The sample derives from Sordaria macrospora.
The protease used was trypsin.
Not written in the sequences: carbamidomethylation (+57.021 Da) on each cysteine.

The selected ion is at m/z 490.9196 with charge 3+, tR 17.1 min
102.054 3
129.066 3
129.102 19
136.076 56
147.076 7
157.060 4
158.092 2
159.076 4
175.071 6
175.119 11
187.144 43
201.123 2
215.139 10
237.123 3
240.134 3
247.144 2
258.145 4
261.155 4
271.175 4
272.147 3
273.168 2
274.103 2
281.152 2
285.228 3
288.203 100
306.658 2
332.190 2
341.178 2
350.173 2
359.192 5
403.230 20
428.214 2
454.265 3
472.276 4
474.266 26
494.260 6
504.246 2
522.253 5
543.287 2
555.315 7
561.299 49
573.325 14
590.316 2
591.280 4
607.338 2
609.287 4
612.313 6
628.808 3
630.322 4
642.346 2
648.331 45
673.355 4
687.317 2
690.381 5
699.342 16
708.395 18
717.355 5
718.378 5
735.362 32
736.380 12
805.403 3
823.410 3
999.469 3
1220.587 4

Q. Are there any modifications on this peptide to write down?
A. No, nothing to report.

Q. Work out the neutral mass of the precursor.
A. 1469.737 Da [(m/z − 1.00728) × 3].

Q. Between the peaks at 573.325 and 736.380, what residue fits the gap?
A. Observed difference: 163.055. Matching residue: tyrosine (Y). Residue mass: 163.063.

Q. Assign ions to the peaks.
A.
175.119 → y1 +R
288.203 → y2 +L
403.230 → y3 +D
474.266 → y4 +A
561.299 → y5 +S
281.152 → y5^2+
648.331 → y6 +S
735.362 → y7 +S
999.469 → y9 +TY
628.808 → y11^2+ +KE
215.139 → b2 +TL
472.276 → b4 +KE
573.325 → b5 +T
736.380 → b6 +Y
158.092 → y1-NH3
271.175 → y2-NH3
543.287 → y5-H2O
272.147 → y5-H2O^2+
630.322 → y6-H2O
717.355 → y7-H2O
454.265 → b4-H2O
555.315 → b5-H2O
718.378 → b6-H2O
805.403 → b7-H2O
187.144 → a2
708.395 → a6
147.076 → internal-SS-CO
157.060 → internal-SS-H2O
159.076 → internal-SA
175.071 → internal-SS
240.134 → internal-KE-H2O
258.145 → internal-KE
274.103 → internal-SAD
341.178 → internal-KET-H2O
359.192 → internal-KET
522.253 → internal-KETY
102.054 → immonium E
136.076 → immonium Y

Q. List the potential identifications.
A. TLKETYSSSADLR (confidence 0.99)

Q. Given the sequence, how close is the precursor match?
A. Using the theoretical m/z of 490.9193, one obtains an error of +0.5 ppm.